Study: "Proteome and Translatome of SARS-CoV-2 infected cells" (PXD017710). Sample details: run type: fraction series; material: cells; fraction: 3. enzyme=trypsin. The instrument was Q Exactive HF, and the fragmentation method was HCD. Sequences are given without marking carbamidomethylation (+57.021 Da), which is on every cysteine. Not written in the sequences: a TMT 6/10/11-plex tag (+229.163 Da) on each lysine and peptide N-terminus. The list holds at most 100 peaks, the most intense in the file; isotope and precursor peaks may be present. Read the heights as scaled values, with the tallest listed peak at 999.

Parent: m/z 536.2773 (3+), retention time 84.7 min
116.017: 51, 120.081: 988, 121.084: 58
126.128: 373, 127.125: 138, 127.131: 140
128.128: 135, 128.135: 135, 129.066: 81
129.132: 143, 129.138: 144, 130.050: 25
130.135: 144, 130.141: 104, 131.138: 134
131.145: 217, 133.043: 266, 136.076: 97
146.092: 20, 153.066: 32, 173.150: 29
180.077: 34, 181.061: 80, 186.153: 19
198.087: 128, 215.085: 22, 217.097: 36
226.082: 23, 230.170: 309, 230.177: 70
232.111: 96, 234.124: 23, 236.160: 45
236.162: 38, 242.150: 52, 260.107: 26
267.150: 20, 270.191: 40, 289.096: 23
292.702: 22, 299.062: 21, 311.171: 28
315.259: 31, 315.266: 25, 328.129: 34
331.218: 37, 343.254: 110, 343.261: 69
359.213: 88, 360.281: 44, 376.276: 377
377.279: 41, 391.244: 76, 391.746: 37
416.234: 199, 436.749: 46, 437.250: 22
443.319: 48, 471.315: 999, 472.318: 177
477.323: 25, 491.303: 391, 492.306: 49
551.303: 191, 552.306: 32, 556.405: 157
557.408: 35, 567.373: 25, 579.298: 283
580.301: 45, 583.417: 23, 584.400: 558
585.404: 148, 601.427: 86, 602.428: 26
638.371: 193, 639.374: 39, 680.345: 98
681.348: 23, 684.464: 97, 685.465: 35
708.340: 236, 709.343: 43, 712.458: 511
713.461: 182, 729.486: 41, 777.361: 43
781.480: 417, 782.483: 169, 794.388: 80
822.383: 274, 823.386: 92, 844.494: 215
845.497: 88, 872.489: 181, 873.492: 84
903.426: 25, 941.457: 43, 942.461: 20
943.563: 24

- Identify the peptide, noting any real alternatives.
  EGYENFFDK
Assignment confidence: 0.99

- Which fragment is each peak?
  120.08 F immonium
491.30 y2
376.28 y1
126.13 reporter
230.17 intact tag
579.30 b3
822.38 b5
708.34 b4
131.15 reporter
416.23 b2
638.37 y3
551.30 a3
129.14 reporter
130.14 reporter
129.13 reporter
127.13 reporter
127.13 reporter
128.14 reporter
128.13 reporter
131.14 reporter
130.14 reporter
680.35 a4
136.08 Y immonium
823.39 b5 isotope
359.21 b1
794.39 a5
121.08 F immonium isotope
492.31 y2 isotope
580.30 b3 isotope
709.34 b4 isotope
377.28 y1 isotope
639.37 y3 isotope
331.22 a1
552.31 a3 isotope
681.35 a4 isotope

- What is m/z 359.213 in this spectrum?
  The signal at m/z 359.213 is annotated b1: the first residue (E), charge 1+.

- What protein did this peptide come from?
  Cytosolic 5'-nucleotidase 3A (NT5C3A, Q9H0P0), residues 183 to 191.

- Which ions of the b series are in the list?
  b1, b2, b3, b4 and b5.

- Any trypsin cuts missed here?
  No.